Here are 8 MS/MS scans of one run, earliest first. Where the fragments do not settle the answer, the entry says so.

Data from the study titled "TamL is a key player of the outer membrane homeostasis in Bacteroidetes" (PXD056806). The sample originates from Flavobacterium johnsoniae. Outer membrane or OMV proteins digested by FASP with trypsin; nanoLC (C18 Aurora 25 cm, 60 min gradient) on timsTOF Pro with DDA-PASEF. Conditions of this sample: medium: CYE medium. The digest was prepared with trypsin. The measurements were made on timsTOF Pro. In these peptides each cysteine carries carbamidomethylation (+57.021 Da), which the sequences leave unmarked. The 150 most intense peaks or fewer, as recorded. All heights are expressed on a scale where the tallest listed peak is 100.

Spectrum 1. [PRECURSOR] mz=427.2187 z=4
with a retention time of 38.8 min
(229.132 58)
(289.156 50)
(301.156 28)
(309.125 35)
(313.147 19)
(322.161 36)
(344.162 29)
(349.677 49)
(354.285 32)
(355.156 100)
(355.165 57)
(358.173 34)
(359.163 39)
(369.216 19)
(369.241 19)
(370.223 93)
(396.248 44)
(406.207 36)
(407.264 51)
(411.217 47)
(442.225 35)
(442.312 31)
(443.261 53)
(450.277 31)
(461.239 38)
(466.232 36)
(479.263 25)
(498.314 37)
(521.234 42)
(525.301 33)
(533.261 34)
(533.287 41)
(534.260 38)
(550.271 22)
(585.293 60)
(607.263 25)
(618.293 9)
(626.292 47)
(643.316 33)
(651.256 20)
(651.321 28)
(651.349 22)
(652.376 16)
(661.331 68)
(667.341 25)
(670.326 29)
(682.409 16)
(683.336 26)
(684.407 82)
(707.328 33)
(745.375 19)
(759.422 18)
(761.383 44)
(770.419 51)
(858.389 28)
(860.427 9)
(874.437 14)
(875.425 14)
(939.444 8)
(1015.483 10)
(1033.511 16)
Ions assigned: 289.156 [y(2)] | 661.331 [y(5)] | 875.425 [y(7)] | 618.293 [y(10)++] | 550.271 [y(14)+++] | 301.156 [b(3)] | 358.173 [b(4)] | 585.293 [b(6)] | 643.316 [y(5)-H2O] | 322.161 [y(5)-H2O++] | 858.389 [y(7)-NH3] | 667.341 [b(7)-NH3]
Best candidate: GKDGINVFDVQ[+0.9840]KDNR
Probability correct: 0.50
Alternatives: GKDGINVFDVQKDN[+0.9840]R (0.30)
Taxon: Flavobacterium johnsoniae

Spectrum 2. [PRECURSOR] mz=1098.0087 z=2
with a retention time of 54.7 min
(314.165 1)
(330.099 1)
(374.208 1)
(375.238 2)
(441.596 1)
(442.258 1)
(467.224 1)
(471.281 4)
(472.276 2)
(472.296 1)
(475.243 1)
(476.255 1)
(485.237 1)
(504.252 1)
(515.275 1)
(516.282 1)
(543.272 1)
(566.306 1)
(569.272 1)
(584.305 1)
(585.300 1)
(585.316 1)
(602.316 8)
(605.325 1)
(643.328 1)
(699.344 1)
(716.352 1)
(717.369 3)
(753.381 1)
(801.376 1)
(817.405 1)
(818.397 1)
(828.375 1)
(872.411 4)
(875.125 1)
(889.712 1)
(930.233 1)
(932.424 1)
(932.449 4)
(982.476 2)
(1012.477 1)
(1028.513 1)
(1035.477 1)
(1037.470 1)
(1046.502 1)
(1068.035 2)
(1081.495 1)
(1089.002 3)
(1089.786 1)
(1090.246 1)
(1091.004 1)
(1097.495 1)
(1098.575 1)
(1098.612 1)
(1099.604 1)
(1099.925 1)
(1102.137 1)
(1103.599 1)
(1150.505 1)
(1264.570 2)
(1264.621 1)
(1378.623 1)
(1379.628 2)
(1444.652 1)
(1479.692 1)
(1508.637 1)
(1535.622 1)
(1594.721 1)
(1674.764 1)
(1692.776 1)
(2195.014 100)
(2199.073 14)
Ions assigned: 472.276 [y(4)] | 872.411 [y(8)] | 1035.477 [y(9)] | 1150.505 [y(10)] | 1378.623 [y(12)] | 1479.692 [y(13)] | 1692.776 [y(15)] | 982.476 [y(18)++] | 602.316 [b(7)] | 716.352 [b(8)] | 817.405 [b(9)] | 932.449 [b(10)] | 1674.764 [y(15)-H2O] | 485.237 [b(6)-H2O] | 584.305 [b(7)-H2O] | 699.344 [b(8)-NH3] | 1089.002 [parent-H2O++] | 2195.014 [parent] | 1379.628 [y(12) iso1]
Best candidate: SSGTGIVNTDIDYNNGDPN[+0.9840]IK
Probability correct: 0.65
Alternatives: SSGTGIVNTDIDYNN[+0.9840]GDPNIK (0.15)

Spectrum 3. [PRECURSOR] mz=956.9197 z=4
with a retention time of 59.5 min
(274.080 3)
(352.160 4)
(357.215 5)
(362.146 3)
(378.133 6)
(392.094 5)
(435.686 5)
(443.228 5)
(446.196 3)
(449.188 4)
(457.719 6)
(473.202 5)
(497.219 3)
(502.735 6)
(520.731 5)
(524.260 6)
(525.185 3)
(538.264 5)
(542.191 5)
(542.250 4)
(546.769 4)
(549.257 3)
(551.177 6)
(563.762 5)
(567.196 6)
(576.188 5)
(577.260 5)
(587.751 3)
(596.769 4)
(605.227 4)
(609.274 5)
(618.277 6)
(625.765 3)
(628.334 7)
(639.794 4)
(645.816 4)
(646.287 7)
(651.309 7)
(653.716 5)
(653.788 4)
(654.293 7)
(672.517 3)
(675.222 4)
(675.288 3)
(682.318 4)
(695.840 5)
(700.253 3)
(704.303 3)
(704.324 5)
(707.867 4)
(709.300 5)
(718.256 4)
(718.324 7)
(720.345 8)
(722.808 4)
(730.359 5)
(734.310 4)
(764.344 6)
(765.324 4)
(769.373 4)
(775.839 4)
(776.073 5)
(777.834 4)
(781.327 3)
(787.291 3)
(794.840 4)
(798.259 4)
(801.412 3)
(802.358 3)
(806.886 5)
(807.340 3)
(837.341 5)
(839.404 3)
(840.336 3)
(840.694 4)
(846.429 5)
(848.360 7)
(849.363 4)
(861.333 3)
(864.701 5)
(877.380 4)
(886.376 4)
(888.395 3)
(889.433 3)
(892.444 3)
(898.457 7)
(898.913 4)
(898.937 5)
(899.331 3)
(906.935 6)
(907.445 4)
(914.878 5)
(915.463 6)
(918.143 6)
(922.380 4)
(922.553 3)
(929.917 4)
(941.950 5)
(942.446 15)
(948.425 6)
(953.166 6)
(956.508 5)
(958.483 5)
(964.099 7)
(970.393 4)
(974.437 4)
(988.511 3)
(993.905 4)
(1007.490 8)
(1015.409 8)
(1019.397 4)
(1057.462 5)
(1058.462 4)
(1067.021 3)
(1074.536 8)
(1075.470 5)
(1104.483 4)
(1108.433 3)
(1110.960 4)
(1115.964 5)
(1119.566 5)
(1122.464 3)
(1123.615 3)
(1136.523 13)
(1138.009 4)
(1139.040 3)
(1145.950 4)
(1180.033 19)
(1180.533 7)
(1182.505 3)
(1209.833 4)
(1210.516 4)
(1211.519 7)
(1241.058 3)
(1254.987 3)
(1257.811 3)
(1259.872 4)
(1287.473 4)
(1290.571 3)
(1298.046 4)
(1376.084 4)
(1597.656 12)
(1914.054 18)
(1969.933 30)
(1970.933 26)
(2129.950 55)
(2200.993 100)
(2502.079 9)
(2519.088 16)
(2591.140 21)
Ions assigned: 645.816 [y(12)++] | 941.950 [y(18)++] | 1969.933 [y(19)] | 2129.950 [y(20)] | 2200.993 [y(21)] | 1136.523 [y(22)++] | 1180.033 [y(23)++] | 2519.088 [y(24)] | 628.334 [b(6)] | 502.735 [b(9)++] | 538.264 [b(10)++] | 618.277 [b(11)++] | 653.788 [b(12)++] | 848.360 [b(16)++] | 1015.409 [b(19)++] | 889.433 [y(17)-H2O++] | 2502.079 [y(24)-NH3] | 609.274 [b(11)-H2O++] | 654.293 [b(12)++ iso1] | 1180.533 [y(23)++ iso1] | 1970.933 [y(19) iso1]
Best candidate: VVGKDEFN[+0.9840]NACACSAACSSGAMVFGDVNDKESEVAK
Probability correct: 0.45
Alternatives: VVGKDEFNN[+0.9840]ACACSAACSSGAMVFGDVNDKESEVAK (0.40)
Taxon: Flavobacterium johnsoniae

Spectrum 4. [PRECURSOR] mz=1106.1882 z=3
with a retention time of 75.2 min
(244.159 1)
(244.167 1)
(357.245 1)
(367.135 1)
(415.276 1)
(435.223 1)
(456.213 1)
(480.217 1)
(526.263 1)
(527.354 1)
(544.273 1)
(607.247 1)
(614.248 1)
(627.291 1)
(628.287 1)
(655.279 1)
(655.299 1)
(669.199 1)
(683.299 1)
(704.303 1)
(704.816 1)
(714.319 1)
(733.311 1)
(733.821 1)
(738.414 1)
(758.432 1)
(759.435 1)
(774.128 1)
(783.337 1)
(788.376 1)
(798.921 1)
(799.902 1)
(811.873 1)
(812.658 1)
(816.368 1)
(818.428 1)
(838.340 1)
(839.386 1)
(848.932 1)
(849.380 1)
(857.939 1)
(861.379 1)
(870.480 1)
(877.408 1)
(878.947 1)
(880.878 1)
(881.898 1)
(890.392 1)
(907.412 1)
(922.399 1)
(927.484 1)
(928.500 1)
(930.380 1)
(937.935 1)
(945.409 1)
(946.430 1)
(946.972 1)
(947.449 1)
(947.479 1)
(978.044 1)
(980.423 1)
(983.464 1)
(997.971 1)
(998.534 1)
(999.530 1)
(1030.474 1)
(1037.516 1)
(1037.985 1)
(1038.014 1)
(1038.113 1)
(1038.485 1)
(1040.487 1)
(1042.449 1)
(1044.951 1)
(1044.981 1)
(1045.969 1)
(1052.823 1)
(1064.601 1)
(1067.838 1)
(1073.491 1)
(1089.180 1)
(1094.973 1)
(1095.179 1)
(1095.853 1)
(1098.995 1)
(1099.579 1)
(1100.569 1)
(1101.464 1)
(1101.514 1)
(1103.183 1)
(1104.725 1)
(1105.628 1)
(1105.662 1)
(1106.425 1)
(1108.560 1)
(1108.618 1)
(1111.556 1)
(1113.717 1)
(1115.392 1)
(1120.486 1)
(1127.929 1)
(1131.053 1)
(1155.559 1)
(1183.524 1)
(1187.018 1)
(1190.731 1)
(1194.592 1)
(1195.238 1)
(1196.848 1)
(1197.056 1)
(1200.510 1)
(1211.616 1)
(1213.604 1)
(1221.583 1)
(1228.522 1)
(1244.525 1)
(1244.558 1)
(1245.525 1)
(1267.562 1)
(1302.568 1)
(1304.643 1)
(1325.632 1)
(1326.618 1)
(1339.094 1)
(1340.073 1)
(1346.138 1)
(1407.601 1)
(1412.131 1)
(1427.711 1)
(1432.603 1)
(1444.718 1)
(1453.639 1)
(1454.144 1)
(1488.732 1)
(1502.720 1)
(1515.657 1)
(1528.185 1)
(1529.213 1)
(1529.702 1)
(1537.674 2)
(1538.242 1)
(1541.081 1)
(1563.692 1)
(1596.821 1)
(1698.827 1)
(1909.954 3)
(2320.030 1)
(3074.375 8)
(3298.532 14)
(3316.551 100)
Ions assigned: 244.167 [y(2)] | 357.245 [y(3)] | 527.354 [y(5)] | 870.480 [y(8)] | 927.484 [y(9)] | 998.534 [y(10)] | 1099.579 [y(11)] | 848.932 [y(17)++] | 1909.954 [y(20)] | 367.135 [b(4)] | 480.217 [b(5)] | 627.291 [b(6)] | 714.319 [b(7)] | 930.380 [b(9)] | 1244.525 [b(11)] | 1407.601 [b(12)] | 704.303 [b(12)++] | 1563.692 [b(14)] | 861.379 [b(16)++] | 946.430 [b(18)++] | 1044.981 [b(20)++] | 738.414 [y(7)-H2O] | 1325.632 [y(13)-NH3] | 946.972 [y(20)-NH3++] | 614.248 [b(11)-NH3++] | 880.878 [b(17)-H2O++] | 937.935 [b(18)-NH3++] | 1187.018 [b(23)-NH3++] | 1528.185 [b(30)-H2O++] | 3316.551 [parent] | 947.479 [y(20)-NH3++ iso1] | 1245.525 [b(11) iso1]
Best candidate: HGGDIFSTDQWYGVGTGLT[-18.0106]NETAGNNDLGIPK
Probability correct: 0.10
Alternatives: HGGDIFSTDQWYGVGTGLTNET[-18.0106]AGNNDLGIPK (0.10); HGGDIFSTDQWYGVGTGLTNETAGNND[-18.0106]LGIPK (0.05)

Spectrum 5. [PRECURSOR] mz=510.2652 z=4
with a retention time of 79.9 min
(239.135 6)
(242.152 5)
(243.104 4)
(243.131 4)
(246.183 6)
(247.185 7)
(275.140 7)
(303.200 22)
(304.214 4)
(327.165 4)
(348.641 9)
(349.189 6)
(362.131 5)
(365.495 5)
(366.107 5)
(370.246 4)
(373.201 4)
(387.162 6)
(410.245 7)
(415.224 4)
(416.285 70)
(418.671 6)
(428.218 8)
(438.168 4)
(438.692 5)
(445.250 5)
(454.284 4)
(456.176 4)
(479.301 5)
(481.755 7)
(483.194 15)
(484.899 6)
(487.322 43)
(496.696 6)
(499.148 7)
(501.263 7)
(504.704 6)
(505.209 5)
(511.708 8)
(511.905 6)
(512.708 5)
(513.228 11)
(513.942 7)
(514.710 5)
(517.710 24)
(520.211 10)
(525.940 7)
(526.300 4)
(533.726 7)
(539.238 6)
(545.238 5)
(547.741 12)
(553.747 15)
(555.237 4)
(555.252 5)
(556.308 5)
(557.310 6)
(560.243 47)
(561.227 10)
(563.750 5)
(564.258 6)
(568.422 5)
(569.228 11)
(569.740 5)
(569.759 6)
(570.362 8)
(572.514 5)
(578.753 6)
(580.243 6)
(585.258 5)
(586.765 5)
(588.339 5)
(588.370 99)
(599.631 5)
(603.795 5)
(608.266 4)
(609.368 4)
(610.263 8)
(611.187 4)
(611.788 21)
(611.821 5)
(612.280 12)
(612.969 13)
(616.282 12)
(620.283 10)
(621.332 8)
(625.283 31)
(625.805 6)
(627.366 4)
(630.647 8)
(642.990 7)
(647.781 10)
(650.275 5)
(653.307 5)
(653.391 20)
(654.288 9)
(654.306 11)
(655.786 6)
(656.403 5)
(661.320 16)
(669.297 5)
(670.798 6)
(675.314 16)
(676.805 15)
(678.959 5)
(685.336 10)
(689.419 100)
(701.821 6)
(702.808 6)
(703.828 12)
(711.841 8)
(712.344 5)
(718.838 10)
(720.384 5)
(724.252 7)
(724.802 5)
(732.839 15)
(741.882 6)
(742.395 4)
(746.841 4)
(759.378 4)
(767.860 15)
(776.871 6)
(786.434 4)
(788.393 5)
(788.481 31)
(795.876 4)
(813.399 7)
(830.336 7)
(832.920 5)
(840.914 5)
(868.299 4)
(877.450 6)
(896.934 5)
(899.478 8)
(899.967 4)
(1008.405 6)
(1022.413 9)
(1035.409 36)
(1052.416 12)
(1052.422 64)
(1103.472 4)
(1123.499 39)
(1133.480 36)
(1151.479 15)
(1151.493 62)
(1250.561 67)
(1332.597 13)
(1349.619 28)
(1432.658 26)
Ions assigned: 246.183 [y(2)] | 303.200 [y(3)] | 416.285 [y(4)] | 487.322 [y(5)] | 588.370 [y(6)] | 689.419 [y(7)] | 788.481 [y(8)] | 741.882 [y(14)++] | 242.152 [b(3)] | 428.218 [b(5)] | 1052.422 [b(10)] | 1151.493 [b(11)] | 1250.561 [b(12)] | 1349.619 [b(13)] | 570.362 [y(6)-H2O] | 832.920 [y(16)-NH3++] | 539.238 [b(6)-NH3] | 1035.409 [b(10)-NH3] | 1133.480 [b(11)-H2O] | 1332.597 [b(13)-NH3] | 1432.658 [b(14)-H2O] | 1123.499 [a(11)] | 243.131 [int LE]
Best candidate: LAGDAQELESVVVTTALGVK with a calcium ion in place of two protons (+37.947 Da) (unlocalised)
Probability correct: 0.90
Taxon: Flavobacterium johnsoniae

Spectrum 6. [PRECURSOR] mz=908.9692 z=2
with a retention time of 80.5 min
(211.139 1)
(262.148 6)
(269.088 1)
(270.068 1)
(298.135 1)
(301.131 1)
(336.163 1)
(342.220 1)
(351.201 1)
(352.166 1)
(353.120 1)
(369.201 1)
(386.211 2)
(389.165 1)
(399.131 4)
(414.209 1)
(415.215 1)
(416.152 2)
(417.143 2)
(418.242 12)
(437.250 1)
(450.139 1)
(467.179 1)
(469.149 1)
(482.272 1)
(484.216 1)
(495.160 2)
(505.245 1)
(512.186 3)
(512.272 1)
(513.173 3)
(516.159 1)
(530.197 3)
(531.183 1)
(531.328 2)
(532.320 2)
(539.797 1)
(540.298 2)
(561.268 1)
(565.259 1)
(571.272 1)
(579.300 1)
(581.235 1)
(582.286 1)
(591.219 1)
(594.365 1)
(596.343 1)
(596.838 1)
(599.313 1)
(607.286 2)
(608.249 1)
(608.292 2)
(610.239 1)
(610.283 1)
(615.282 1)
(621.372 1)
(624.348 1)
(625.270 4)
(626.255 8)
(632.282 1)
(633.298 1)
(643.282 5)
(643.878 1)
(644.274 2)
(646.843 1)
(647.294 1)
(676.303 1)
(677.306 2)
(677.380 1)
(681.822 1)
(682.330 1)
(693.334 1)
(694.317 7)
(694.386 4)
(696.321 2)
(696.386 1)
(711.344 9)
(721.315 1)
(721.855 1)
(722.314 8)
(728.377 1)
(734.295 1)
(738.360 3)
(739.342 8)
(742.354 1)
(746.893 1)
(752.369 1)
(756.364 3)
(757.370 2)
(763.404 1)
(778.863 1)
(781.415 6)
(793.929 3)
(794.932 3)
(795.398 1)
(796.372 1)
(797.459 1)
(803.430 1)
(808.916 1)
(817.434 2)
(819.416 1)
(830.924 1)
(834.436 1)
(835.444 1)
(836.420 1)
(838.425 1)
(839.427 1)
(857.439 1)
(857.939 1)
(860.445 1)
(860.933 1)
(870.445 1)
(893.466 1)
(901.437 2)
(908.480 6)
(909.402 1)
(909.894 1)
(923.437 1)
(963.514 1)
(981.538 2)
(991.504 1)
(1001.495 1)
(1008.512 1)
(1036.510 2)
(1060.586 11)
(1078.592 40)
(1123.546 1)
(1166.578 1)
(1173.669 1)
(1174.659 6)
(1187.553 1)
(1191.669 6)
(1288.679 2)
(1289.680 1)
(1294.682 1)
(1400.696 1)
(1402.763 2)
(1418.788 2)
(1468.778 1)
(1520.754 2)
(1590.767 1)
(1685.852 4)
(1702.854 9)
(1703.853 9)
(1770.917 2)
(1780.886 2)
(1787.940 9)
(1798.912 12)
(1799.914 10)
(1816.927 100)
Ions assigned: 262.148 [y(2)] | 418.242 [y(4)] | 531.328 [y(5)] | 694.386 [y(6)] | 781.415 [y(7)] | 981.538 [y(9)] | 1078.592 [y(10)] | 539.797 [y(10)++] | 1191.669 [y(11)] | 596.343 [y(11)++] | 1418.788 [y(13)] | 399.131 [b(3)] | 513.173 [b(4)] | 626.255 [b(5)] | 739.342 [b(6)] | 923.437 [b(8)] | 1036.510 [b(9)] | 1123.546 [b(10)] | 763.404 [y(7)-H2O] | 963.514 [y(9)-H2O] | 482.272 [y(9)-H2O++] | 1060.586 [y(10)-H2O] | 1173.669 [y(11)-H2O] | 1174.659 [y(11)-NH3] | 643.878 [y(12)-H2O++] | 793.929 [y(14)-H2O++] | 495.160 [b(4)-H2O] | 608.249 [b(5)-H2O] | 722.314 [b(6)-NH3] | 711.344 [a(6)] | 1008.512 [a(9)] | 1816.927 [parent]
Best candidate: DN[-17.0265]WNILPSLSYIGVSR
Probability correct: 0.40
Alternatives: DNWN[-17.0265]ILPSLSYIGVSR (0.15)

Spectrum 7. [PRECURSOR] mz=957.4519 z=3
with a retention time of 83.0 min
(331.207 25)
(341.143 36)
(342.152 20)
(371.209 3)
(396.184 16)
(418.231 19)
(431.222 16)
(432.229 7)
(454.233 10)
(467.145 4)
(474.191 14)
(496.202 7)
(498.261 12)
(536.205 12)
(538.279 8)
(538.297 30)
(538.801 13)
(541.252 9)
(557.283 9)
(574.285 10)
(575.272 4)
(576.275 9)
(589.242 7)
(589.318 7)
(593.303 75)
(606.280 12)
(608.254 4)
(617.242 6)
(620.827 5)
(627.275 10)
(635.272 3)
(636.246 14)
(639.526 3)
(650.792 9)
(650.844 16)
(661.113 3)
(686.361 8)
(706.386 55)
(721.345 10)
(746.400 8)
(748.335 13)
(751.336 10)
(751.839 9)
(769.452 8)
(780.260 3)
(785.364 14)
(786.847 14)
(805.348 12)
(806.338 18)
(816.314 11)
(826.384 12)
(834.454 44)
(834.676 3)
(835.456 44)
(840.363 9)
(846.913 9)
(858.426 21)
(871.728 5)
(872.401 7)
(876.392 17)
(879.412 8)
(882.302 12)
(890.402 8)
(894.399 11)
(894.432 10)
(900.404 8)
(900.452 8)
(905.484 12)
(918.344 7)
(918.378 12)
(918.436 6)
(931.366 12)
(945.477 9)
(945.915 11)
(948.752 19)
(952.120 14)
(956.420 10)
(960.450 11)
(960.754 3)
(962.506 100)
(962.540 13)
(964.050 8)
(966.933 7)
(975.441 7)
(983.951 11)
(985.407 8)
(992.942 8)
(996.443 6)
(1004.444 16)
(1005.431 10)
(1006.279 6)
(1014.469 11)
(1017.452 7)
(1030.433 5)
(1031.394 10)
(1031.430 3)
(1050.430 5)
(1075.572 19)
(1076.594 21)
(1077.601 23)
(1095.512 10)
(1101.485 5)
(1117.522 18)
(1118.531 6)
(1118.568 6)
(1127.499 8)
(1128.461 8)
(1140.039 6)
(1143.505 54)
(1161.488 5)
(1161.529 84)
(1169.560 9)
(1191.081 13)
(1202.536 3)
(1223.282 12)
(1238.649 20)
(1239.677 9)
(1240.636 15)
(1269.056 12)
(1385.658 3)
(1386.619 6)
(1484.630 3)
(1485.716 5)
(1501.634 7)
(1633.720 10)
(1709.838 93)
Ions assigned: 331.207 [y(3)] | 593.303 [y(5)] | 706.386 [y(6)] | 834.454 [y(7)] | 905.484 [y(8)] | 962.506 [y(9)] | 1075.572 [y(10)] | 538.297 [y(10)++] | 1238.649 [y(11)] | 1709.838 [y(16)] | 342.152 [b(3)] | 1161.529 [b(10)] | 1386.619 [b(13)] | 1501.634 [b(14)] | 576.275 [y(5)-NH3] | 945.477 [y(9)-NH3] | 846.913 [y(16)-NH3++] | 1030.433 [b(9)-H2O] | 1031.394 [b(9)-NH3] | 1143.505 [b(10)-H2O] | 1484.630 [b(14)-NH3] | 341.143 [int PGAD] | 538.801 [y(10)++ iso1] | 835.456 [y(7) iso1] | 1031.430 [b(9)-H2O iso1]
Best candidate: LMN[-17.0265]TENNFTLPGADMYLGAQLFDGVR
Probability correct: 0.20
Alternatives: LMNTENN[-17.0265]FTLPGADMYLGAQLFDGVR (0.10); LMNTEN[-17.0265]NFTLPGADMYLGAQLFDGVR (0.10)

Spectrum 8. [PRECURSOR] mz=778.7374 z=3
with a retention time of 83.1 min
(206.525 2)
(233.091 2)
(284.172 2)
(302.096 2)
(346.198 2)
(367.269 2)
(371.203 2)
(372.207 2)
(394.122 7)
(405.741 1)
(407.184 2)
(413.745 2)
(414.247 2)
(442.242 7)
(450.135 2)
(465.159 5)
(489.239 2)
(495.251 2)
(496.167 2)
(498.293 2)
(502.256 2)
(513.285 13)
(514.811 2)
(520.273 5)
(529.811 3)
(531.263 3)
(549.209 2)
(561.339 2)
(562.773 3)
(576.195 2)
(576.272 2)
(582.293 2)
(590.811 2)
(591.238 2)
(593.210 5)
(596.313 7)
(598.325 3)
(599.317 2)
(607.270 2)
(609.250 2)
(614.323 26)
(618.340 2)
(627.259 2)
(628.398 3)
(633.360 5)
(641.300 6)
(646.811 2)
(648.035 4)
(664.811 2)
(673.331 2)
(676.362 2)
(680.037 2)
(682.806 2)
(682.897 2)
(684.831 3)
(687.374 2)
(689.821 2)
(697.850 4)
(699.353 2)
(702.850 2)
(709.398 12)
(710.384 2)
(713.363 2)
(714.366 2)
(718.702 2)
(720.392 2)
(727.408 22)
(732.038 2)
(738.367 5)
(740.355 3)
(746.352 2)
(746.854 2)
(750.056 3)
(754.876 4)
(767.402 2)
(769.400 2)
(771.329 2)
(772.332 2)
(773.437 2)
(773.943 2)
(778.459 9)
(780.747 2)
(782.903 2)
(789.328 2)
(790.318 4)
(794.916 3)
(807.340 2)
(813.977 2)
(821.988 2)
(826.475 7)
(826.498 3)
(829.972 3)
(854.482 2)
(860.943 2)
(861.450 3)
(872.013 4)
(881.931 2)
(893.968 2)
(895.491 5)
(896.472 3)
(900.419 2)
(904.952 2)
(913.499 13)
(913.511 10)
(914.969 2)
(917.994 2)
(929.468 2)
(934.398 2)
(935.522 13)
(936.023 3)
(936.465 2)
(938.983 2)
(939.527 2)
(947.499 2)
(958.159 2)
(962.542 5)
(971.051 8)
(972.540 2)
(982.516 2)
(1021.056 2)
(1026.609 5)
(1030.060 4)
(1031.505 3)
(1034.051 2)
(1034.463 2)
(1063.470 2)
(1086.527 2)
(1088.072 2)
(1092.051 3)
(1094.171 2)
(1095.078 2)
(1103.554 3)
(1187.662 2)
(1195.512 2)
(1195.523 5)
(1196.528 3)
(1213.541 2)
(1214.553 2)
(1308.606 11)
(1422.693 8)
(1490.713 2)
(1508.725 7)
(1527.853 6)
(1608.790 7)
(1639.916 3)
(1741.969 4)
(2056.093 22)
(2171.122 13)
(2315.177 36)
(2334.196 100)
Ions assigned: -
Best candidate: not identified